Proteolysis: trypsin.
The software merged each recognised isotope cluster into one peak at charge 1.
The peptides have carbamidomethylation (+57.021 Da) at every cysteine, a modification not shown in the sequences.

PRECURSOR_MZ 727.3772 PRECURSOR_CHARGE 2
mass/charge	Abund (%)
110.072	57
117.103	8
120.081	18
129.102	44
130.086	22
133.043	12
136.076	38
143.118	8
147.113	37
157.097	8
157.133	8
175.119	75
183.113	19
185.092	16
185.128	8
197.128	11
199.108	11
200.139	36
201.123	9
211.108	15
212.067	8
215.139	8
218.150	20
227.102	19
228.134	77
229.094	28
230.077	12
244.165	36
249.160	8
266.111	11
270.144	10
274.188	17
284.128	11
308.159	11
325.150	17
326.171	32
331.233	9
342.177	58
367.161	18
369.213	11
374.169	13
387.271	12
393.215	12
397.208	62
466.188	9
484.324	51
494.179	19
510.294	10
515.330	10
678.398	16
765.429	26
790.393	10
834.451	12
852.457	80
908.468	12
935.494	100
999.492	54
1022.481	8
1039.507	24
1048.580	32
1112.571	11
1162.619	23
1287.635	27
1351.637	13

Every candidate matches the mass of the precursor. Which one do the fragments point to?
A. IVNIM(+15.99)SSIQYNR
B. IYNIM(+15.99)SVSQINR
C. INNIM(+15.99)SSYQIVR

Answer: C, INNIM(+15.99)SSYQIVR.

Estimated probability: 99%
Matched peaks: 136.076 [imm. Y]; 175.119 [y1]; 200.139 [a2]; 211.108 [b2-NH3]; 228.134 [b2]; 274.188 [y2]; 325.150 [b3-NH3]; 342.177 [b3]; 387.271 [y3]; 515.330 [y4]; 678.398 [y5]; 765.429 [y6]; 834.451 [y7-H2O]; 852.457 [y7]; 935.494 [y8-CH4SO]; 999.492 [y8]; 1048.580 [y9-CH4SO]; 1112.571 [y9]; 1162.619 [y10-CH4SO]